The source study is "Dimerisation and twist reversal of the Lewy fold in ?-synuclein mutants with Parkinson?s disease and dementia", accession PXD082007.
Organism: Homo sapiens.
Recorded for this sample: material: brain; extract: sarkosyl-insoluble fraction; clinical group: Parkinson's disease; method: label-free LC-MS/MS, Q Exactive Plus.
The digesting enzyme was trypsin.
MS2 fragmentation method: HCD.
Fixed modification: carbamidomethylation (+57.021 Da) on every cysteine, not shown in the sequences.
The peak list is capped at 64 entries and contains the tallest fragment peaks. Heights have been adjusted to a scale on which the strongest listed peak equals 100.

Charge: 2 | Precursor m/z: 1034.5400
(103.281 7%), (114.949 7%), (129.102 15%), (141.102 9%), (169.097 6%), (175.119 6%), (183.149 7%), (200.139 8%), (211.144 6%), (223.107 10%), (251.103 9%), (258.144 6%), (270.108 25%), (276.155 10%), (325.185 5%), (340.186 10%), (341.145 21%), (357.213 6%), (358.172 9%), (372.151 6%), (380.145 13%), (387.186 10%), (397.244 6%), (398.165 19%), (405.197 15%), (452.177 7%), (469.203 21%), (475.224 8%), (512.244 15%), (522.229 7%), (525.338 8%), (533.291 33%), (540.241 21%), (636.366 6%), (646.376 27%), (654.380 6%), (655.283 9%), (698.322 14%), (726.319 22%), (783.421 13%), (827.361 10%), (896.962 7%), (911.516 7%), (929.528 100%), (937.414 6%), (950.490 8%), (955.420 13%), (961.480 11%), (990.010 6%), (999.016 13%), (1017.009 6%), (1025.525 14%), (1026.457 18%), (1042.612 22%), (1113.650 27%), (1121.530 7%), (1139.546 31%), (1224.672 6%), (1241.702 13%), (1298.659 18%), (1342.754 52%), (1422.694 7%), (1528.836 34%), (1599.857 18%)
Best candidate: APGDQAWTQALPSVIKEEK
Probability: 99%
Share of listed intensity explained: 85% | Backbone bonds with an ion: 15 of 18 | Species: Homo sapiens | Measured neutral mass: 2067.065 Da | Residues whose order the peaks leave open: G3-D4, P12-V14
Identified fragments:
(103.281 7%) ?, (114.949 7%) ?, (129.102 15%) y1-H2O+, (141.102 9%) a2+, (169.097 6%) b2+, (175.119 6%) ?, (183.149 7%) int LP-CO, (200.139 8%) ?, (211.144 6%) int LP, (223.107 10%) ?, (251.103 9%) ?, (258.144 6%) y2-H2O+, (270.108 25%) int PGD, (276.155 10%) y2+, (325.185 5%) ?, (340.186 10%) ?, (341.145 21%) b4+, (357.213 6%) ?, (358.172 9%) ?, (372.151 6%) int GDQA, (380.145 13%) ?, (387.186 10%) y3-H2O+, (397.244 6%) int LPSV, (398.165 19%) int PGDQ, (405.197 15%) y3+, (452.177 7%) b5-NH3+, (469.203 21%) b5+, (475.224 8%) ?, (512.244 15%) a6+, (522.229 7%) b6-H2O+, (525.338 8%) int PSVIK, (533.291 33%) y4+, (540.241 21%) b6+, (636.366 6%) ?, (646.376 27%) y5+, (654.380 6%) int PSVIKE, (655.283 9%) int PGDQAW, (698.322 14%) a7+, (726.319 22%) b7+, (783.421 13%) ?, (827.361 10%) b8+, (896.962 7%) b17++, (911.516 7%) y8-H2O+, (929.528 100%) y8+, (937.414 6%) b9-H2O+, (950.490 8%) y17++, (955.420 13%) b9+, (961.480 11%) b18++, (990.010 6%) y18-H2O++, (999.016 13%) y18++, (1017.009 6%) ?, (1025.525 14%) parent-H2O++, (1026.457 18%) b10+, (1042.612 22%) y9+, (1113.650 27%) y10+, (1121.530 7%) b11-H2O+, (1139.546 31%) b11+, (1224.672 6%) y11-NH3+, (1241.702 13%) y11+, (1298.659 18%) ?, (1342.754 52%) y12+, (1422.694 7%) b14+, (1528.836 34%) y13+, (1599.857 18%) y14+